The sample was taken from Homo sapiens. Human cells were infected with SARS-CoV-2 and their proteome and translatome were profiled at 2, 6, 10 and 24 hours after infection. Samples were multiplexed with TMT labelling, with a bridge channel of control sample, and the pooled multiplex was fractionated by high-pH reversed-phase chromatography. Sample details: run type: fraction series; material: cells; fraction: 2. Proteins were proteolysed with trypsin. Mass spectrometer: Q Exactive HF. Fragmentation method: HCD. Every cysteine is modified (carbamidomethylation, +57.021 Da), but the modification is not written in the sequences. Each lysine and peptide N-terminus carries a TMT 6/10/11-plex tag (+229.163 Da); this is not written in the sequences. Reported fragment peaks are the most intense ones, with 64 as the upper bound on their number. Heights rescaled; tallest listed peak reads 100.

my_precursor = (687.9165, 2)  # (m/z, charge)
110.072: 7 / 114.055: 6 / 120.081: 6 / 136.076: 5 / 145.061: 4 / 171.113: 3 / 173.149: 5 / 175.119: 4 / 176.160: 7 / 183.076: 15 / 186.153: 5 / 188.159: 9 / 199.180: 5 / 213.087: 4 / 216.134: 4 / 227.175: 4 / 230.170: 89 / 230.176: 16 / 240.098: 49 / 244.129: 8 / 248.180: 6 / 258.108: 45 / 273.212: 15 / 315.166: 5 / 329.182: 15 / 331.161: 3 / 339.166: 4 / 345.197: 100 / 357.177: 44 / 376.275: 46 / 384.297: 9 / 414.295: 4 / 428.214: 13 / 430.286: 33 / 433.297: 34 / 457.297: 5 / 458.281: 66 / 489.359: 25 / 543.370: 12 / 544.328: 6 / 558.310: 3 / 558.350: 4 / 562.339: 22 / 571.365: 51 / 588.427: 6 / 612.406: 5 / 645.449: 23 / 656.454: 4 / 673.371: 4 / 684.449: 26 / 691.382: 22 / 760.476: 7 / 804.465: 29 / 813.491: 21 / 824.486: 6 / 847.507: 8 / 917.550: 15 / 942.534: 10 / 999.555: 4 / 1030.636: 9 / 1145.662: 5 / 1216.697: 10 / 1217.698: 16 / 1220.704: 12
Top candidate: N[Deamidated]IILEEGK
Confidence: high
Modified residues: deamidation on N1; Formula: C56[13C]8H109N11[15N]2O19; Monoisotopic mass: 1373.8172 Da; Explained intensity: 57%; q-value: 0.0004; Species: Homo sapiens; Measured neutral mass: 1373.818 Da
Peak identities:
345.197: b1
230.170: cleaved tag
458.281: b2
571.365: b3
376.275: y1
433.297: y2
430.286: a2
804.465: y5
684.449: b4
691.382: y4
562.339: y3
813.491: b5
917.550: y6
543.370: a3
942.534: b6
1030.636: y7
544.328: y3-18
199.180: internal II-28
227.175: internal II
673.371: y4-18
656.454: a4
999.555: b7